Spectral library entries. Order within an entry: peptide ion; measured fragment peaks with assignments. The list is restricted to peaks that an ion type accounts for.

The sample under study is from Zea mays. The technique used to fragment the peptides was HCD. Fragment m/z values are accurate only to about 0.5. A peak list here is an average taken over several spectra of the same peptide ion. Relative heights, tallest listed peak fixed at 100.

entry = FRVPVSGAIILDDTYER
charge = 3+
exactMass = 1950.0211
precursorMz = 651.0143
| m/z | intensity | ion |
| :--- | :--- | :--- |
| 175.17 | 19 | y1+ |
| 286.27 | 15 | b2-H2O+ or y2-H2O+ |
| 407.90 | 23 | b8++ |
| 464.57 | 11 | b9++ |
| 568.36 | 37 | y4+ |
| 683.38 | 41 | y5+ |
| 684.42 | 11 | y5+ isotope |
| 743.54 | 22 | b7+ |
| 744.56 | 10 | b7+ isotope |
| 798.45 | 88 | y6+ |
| 799.42 | 38 | y6+ isotope |
| 814.60 | 100 | b8+ |
| 815.54 | 41 | b8+ isotope |
| 911.50 | 92 | y7+ |
| 912.50 | 36 | y7+ isotope |
| 927.63 | 87 | b9+ |
| 928.64 | 36 | b9+ isotope |
| 1024.59 | 47 | y8+ |
| 1025.56 | 19 | y8+ isotope |
| 1040.72 | 23 | b10+ |
| 1041.69 | 12 | b10+ isotope |
P(correct): 99%

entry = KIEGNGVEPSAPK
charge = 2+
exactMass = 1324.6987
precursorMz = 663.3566
| m/z | intensity | ion |
| :--- | :--- | :--- |
| 244.21 | 100 | y2+ |
| 371.32 | 12 | b3+ |
| 499.38 | 68 | y5+ |
| 599.43 | 10 | b6+ |
| 610.50 | 9 | y6-H2O+ |
| 810.48 | 7 | b8-NH3+ |
| 827.54 | 26 | b8+ |
| 955.57 | 34 | y10+ |
| 993.57 | 7 | b10-H2O+ |
| 1065.65 | 9 | b11-NH3+ |
| 1066.59 | 13 | y11-H2O+ |
| 1082.61 | 32 | b11+ |
| 1083.61 | 12 | b11+ isotope |
| 1084.60 | 66 | y11+ |
| 1085.60 | 26 | y11+ isotope |
| 1197.70 | 26 | y12+ |
| 1198.69 | 11 | y12+ isotope |
P(correct): 99%